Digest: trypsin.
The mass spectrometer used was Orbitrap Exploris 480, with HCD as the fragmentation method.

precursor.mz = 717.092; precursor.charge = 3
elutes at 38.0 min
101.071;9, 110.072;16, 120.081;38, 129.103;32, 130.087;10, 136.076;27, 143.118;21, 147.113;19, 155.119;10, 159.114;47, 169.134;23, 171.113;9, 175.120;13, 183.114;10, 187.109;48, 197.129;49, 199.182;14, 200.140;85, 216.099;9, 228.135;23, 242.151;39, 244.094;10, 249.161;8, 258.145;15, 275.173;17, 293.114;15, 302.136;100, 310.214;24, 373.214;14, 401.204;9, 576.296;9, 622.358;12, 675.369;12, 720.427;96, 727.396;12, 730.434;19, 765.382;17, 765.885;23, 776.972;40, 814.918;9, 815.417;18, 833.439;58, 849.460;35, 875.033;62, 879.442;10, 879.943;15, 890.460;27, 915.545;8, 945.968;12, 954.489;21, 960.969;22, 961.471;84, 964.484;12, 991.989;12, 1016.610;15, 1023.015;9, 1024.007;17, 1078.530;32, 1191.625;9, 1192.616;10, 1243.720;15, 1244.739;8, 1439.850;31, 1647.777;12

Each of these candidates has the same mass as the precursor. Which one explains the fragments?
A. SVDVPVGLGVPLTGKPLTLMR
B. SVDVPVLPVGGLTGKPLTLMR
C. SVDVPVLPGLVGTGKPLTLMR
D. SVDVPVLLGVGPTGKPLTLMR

Option B.

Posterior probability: 99%
Peak identities: y_1 at 175.120; y_6 at 730.434; y_8 at 915.545; y_9 at 1016.610; y_12 at 1243.720; y_12²⁺ at 622.358; y_14 at 1439.850; y_14²⁺ at 720.427; y_15²⁺ at 776.972; y_17²⁺ at 875.033; b_2 at 187.109; b_3 at 302.136; b_4 at 401.204; a_2 at 159.114; internal GGL at 228.135; internal PVL at 310.214
Probable second peptide in the scan: GALINDPMIDFVK (2+, m/z 716.89): y_1 at 147.113; b_3 at 242.151; y_7 at 849.460; y_8 at 964.484; y_9 at 1078.530